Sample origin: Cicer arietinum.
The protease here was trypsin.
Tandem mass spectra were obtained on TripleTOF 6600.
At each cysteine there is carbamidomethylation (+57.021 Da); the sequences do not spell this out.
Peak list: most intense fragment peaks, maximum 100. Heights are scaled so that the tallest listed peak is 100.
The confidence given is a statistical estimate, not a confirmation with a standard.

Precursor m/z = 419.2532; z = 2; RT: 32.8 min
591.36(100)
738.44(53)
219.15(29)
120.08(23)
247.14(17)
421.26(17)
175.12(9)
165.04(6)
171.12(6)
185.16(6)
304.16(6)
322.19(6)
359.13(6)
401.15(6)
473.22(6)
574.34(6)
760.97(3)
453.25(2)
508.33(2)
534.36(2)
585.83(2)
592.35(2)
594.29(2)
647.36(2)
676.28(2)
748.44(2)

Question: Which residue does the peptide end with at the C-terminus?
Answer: The residue is arginine (R).

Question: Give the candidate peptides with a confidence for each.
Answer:
1. VFGIVFR (99%)

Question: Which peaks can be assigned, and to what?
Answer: 120.08: immonium F; 175.12: y(1); 219.15: a(2); 247.14: b(2); 304.16: b(3); 322.19: y(2); 421.26: y(3); 574.34: y(5)-NH3; 591.36: y(5); 738.44: y(6)